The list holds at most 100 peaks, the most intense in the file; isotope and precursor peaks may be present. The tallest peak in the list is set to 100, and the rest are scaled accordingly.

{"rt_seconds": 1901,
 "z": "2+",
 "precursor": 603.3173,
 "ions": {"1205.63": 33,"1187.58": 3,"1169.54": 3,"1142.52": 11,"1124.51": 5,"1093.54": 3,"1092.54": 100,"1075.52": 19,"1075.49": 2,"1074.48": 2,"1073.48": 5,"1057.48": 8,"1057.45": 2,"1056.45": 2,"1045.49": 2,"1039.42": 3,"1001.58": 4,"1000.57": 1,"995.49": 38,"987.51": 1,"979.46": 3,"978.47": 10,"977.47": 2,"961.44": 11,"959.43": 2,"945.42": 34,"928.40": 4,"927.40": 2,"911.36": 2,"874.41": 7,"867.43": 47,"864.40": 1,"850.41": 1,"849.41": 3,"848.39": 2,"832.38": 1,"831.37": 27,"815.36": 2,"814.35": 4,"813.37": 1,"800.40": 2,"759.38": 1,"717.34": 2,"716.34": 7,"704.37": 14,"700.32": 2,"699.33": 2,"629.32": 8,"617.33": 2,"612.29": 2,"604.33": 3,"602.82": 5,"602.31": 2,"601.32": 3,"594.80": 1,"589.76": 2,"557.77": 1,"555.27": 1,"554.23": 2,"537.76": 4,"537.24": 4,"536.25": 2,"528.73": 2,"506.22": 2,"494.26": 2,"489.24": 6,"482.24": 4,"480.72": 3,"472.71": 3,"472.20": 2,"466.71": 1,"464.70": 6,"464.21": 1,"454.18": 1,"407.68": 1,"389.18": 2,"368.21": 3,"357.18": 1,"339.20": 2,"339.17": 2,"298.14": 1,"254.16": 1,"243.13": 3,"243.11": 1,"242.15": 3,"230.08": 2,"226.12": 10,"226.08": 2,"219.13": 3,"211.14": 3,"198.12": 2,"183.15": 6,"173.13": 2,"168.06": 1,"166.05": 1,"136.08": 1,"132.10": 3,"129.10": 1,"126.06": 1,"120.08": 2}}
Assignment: LPQYSRQNSL (firm, 99%)
Modified residues: none | Precursor error: +0.0 ppm | Backbone bonds with an ion: 7 of 9 | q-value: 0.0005 | Protein: Translation initiation factor eIF2B subunit delta (EIF2B4, Q9UI10) | Organism: Homo sapiens | Precursor neutral mass: 1204.620 Da | Order not shown by the fragments: R6-N8
Assignments:
| m/z | ion |
|---|---|
| 132.10 | y1 |
| 136.08 | imm Y |
| 183.15 | a2 |
| 198.12 | PQ-CO internal |
| 211.14 | b2 |
| 219.13 | y2 |
| 226.12 | PQ internal |
| 243.11 | QN internal |
| 339.20 | b3 |
| 389.18 | PQY internal |
| 489.24 | y8-H2O++ |
| 494.26 | b8++ |
| 594.80 | p-NH3++ |
| 617.33 | y5 |
| 704.37 | y6 |
| 849.41 | y7-H2O |
| 850.41 | y7-H2O isotope |
| 867.43 | y7 |
| 977.47 | y8-H2O |
| 978.47 | y8-NH3 |
| 987.51 | b8 |
| 995.49 | y8 |
| 1075.52 | y9-NH3 |
| 1092.54 | y9 |
| 1205.63 | p |
Likely co-fragmented peptide: NPRNFSDNQL (2+), giving b3 368.21, b5 629.32, b6 716.34, b7 831.37, b8 945.42, b9 1073.48

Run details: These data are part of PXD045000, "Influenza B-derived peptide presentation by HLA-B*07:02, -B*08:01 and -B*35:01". Source organism: Homo sapiens. The sample: strain: C1R.B*07:02; material: B-lymphoblastoid cells; genotype: transfected with HLA-B*07:02; treatment: uninfected; extract: HLA class I peptides immunopurified with W6/32 antibody; fraction: pool 2. Enzyme field: none; sample not digested. Run on Q Exactive.